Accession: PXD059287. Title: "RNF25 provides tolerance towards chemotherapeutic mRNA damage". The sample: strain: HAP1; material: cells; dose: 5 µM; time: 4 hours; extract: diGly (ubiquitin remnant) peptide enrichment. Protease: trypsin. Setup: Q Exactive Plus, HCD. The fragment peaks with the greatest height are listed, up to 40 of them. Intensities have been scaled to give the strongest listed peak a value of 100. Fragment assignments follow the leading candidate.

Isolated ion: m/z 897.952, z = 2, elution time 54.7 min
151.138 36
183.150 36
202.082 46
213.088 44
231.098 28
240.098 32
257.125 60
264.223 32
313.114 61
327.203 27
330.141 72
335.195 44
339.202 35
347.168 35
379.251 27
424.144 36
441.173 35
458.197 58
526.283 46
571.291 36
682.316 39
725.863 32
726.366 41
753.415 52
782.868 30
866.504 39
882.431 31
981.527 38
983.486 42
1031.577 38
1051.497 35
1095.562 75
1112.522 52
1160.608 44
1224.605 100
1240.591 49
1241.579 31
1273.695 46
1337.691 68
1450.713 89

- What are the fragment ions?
  151.14 y1 | 264.22 y2 | 379.25 y3 | 526.28 y4 | 753.42 y6 | 866.50 y7 | 981.53 y8 | 1095.56 y9 | 1224.61 y10 | 1337.69 y11 | 202.08 b2 | 330.14 b3 | 458.20 b4 | 571.29 b5 | 1160.61 y10-CH4SO | 1273.70 y11-CH4SO | 313.11 b3-NH3 | 441.17 b4-NH3 | 682.32 b6-H2O | 257.13 int. QQ

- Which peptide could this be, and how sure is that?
  SNQQLENDLNLM[+15.9949]DIK[+4.0251] (0.99)

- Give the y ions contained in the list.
  y1, y2, y3, y4, y6, y7, y8, y9, y10 and y11.

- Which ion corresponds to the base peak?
  m/z: 1224.605 | Ion: y10 | Description: the last 10 residues (ENDLNLMDIK), charge 1+

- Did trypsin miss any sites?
  There are none.